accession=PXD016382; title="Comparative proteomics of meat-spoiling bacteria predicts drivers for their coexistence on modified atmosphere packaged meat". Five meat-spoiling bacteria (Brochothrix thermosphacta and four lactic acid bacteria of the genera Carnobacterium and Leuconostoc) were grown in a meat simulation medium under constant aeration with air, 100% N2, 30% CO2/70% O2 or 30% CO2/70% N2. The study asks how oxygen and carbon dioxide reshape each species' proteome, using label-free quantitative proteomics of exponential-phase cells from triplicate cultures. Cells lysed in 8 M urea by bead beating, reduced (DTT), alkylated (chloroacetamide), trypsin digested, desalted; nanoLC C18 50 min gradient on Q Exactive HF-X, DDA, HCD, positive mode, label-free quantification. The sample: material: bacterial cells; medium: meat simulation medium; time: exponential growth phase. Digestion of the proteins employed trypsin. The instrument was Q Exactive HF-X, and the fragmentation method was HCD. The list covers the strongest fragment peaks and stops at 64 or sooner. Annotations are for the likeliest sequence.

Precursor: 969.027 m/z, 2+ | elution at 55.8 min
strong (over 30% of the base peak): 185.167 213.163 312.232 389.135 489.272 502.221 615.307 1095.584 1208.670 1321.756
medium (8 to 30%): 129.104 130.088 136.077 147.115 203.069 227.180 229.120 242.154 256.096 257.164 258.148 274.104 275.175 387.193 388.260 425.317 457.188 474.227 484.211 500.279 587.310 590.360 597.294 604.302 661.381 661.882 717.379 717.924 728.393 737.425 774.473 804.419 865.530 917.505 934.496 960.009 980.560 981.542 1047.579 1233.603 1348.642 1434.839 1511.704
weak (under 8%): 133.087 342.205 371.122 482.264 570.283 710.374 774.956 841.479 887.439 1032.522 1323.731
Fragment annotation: 147.115 = y1; 275.175 = y2; 388.260 = y3; 590.360 = y5; 737.425 = y6; 865.530 = y7; 980.560 = y8; 1095.584 = y9; 1208.670 = y10; 1321.756 = y11; 661.381 = y11²⁺; 1434.839 = y12; 717.924 = y12²⁺; 774.473 = y13²⁺; 203.069 = b2; 274.104 = b3; 389.135 = b4; 502.221 = b5; 615.307 = b6; 728.393 = b7; 841.479 = b8; 129.104 = y1-H2O; 130.088 = y1-NH3; 257.164 = y2-H2O; 258.148 = y2-NH3; 482.264 = y8-NH3²⁺; 256.096 = b3-H2O; 371.122 = b4-H2O; 484.211 = b5-H2O; 597.294 = b6-H2O; 474.227 = a5; 587.310 = a6; 960.009 = parent-NH3²⁺; 227.180 = internal LI; 229.120 = internal DL; 242.154 = internal IQ; 342.205 = internal DLI; 387.193 = internal SADL; 661.882 = y11²⁺ iso1
Candidate: DSADLILLDDKFTTIQK as its M+1 isotope
Confidence: fairly high, 90%
Close rivals: none close
PTMs: none
Formula: C86H142N20O30
Theoretical neutral mass: 1935.0201 Da
Cleavages seen: 14 of 16
Measured neutral mass: 1936.039 Da (M+1 peak)
Order not shown by the fragments: D1-S2